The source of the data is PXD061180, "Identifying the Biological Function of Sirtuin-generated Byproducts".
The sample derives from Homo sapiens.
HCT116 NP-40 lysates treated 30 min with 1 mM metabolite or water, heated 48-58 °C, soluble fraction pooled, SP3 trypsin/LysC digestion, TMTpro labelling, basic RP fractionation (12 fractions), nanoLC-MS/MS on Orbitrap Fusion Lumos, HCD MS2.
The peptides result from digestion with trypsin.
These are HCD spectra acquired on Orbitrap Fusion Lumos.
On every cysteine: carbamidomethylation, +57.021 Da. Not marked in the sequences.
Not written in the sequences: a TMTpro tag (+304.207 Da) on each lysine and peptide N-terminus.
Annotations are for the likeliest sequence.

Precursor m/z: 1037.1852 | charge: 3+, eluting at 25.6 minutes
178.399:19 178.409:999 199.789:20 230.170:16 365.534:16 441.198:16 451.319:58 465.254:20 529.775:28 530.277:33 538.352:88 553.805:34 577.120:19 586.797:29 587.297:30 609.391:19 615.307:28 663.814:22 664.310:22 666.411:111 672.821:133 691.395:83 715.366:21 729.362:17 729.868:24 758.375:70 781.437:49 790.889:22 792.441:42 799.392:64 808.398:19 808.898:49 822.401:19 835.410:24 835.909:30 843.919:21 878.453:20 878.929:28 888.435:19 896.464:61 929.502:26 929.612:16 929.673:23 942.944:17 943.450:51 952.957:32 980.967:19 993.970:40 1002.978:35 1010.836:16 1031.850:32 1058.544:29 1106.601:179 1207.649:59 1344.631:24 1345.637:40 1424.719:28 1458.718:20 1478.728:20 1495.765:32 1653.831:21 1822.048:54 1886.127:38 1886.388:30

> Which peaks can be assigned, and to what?
int(PLDD) at 441.198 | y1+ at 451.319 | b6++ at 465.254 | b7++ at 529.775 | b7++ M+1 at 530.277 | y2+ at 538.352 | y8++ at 553.805 | b8++ at 586.797 | b8++ M+1 at 587.297 | y3+ at 609.391 | b9++ at 615.307 | b10-H2O++ at 663.814 | b10-NH3++ at 664.310 | y4+ at 666.411 | b10++ at 672.821 | b4+ at 691.395 | b11++ at 729.362 | b11++ M+1 at 729.868 | y5+ at 781.437 | b5+ at 792.441 | b13-H2O++ at 799.392 | b13++ at 808.398 | b14-NH3++ at 835.410 | b14-NH3++ M+1 at 835.909 | b14++ at 843.919 | y6-H2O+ at 878.453 | y6+ at 896.464 | b6+ at 929.502 | b16-H2O++ at 942.944 | b17-NH3++ at 993.970 | b7+ at 1058.544 | y8+ at 1106.601 | y9+ at 1207.649 | b10+ at 1344.631

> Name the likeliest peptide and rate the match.
- AVTDTHENGDLGTASETPLDDGASK (prob. 0.99)